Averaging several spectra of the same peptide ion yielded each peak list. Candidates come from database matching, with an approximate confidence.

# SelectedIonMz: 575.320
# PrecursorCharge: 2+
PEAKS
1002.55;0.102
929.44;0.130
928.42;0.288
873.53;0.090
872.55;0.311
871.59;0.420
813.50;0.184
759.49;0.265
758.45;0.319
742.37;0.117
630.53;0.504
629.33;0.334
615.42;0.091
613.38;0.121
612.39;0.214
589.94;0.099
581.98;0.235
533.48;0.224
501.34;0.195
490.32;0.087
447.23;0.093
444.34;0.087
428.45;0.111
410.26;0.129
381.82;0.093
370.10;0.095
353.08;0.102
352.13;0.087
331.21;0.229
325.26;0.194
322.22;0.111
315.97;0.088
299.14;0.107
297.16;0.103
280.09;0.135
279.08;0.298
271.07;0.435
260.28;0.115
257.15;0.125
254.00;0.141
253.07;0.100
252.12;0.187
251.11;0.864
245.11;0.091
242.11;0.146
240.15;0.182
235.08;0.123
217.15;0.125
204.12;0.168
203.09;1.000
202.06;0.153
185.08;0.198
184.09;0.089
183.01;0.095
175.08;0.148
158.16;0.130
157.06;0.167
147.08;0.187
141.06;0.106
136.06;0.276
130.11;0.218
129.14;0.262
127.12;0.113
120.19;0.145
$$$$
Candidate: FMIEQGLALK [high, 99%]
PTMs: none; Theoretical neutral mass: 1148.6264 Da; Matched intensity: 28%; Residues the ladder does not order: none
What each peak is: 147.08 y1; 242.11 y2-H2O; 251.11 a2; 260.28 y2; 279.08 b2; 331.21 y3; 444.34 y4; 501.34 y5; 612.39 y6-NH3; 629.33 y6; 758.45 y7; 871.59 y8; 1002.55 y9

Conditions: The specimen is from Zea mays. How were the ions fragmented? By HCD. MS2 resolution: low (0.5 m/z tolerance).